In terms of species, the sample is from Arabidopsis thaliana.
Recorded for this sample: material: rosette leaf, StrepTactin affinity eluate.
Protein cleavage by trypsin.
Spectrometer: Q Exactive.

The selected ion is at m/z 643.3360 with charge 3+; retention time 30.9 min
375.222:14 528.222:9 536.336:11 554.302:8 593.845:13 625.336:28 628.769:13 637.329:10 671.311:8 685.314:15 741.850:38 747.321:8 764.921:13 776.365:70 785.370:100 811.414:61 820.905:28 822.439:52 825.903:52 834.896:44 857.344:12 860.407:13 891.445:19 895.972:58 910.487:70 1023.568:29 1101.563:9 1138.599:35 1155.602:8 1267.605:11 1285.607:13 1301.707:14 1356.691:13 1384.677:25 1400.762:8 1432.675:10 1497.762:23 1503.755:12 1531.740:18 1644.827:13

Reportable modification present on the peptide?
Modifications to report: none.

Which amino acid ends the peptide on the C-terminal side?
That is lysine (K).

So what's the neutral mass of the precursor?
1926.986 Da, found by subtracting 1.00728 from the m/z and multiplying the difference by 3.

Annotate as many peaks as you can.
785.370: b13²⁺, 776.365: b13-H2O²⁺, 895.972: y15²⁺, 822.439: y14²⁺, 825.903: b14-H2O²⁺, 834.896: b14²⁺, 741.850: b12²⁺, 891.445: b15²⁺, 685.314: b11²⁺, 1301.707: y11, 764.921: y13²⁺, 628.769: b10²⁺, 593.845: y10²⁺, 857.344: b7, 536.336: y9²⁺, 637.329: parent-H2O³⁺, 528.222: b4, 1400.762: y12

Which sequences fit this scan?
1) HFDQVDDQDRLLSVLK (prob. 0.99)

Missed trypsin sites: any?
Missed after R10; count 1.